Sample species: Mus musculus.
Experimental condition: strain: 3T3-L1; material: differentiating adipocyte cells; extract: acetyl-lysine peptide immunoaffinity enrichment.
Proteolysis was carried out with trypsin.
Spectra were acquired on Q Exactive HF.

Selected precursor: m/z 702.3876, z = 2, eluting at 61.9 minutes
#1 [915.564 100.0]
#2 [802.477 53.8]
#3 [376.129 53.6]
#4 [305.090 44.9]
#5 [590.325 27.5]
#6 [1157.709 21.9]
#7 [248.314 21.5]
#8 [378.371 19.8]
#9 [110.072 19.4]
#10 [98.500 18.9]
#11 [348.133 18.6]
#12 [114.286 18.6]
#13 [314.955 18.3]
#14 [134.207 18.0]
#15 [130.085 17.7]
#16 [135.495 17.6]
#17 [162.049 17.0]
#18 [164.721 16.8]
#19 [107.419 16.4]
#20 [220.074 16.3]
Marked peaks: {"590.33": "y5", "802.48": "y7 +VL", "915.56": "y8 +I", "305.09": "b3 +C[Carbamidomethyl]SG", "376.13": "b4 +A", "220.07": "a2", "348.13": "a4"}
Match: C[Carbamidomethyl]SGAIIVLTK[Acetyl]SGR, fairly high, 90%
Modified residues: carbamidomethylation on C1 and acetylation on K10; Monoisotopic mass: 1402.7602 Da; Mass error: +0.3 ppm; Matched intensity: 57%; Bond coverage: 5 of 12; Taxon: Mus musculus; Neutral mass: 1402.761 Da; Cleavage: one end was not made by the enzyme; Order not fixed by the main ion series: C1-G3, V7-L8, T9-R13